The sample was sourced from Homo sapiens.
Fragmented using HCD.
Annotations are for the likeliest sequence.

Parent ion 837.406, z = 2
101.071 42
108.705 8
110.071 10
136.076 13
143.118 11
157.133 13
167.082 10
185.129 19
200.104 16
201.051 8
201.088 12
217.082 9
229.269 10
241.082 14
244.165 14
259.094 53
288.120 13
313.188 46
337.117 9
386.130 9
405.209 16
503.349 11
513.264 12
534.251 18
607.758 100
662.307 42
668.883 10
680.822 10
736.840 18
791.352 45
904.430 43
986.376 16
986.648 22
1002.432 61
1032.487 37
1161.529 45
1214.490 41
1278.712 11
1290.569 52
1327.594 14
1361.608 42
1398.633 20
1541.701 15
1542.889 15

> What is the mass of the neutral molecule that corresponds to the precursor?
1672.797 Da, which is the difference m/z − 1.00728 multiplied by 2.

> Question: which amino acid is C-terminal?
Glutamate, written E.

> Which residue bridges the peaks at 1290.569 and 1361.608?
Observed 71.039, residue mass 71.037, matched to alanine (A).

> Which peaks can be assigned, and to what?
101.071	Q immonium
157.133	a2
185.129	b2
200.104	AQ internal
201.088	AE internal
313.188	b3
405.209	y3
513.264	b5
534.251	y4
662.307	y5
791.352	y6
904.430	y7
1032.487	y8
1161.529	y9
1290.569	y10
1361.608	y11

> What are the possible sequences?
LAQAEEQLEQETRE
Estimated confidence: almost certain
Could also be: -

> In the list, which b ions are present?
b2, b3 and b5.

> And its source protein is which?
Myosin-14 (MYH14, Q7Z406), residues 1840 to 1853.

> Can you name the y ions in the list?
y3, y4, y5, y6, y7, y8, y9, y10 and y11.

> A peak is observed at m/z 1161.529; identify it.
m/z 1161.529 corresponds to y9, i.e. the last 9 residues (EQLEQETRE), charge 1+.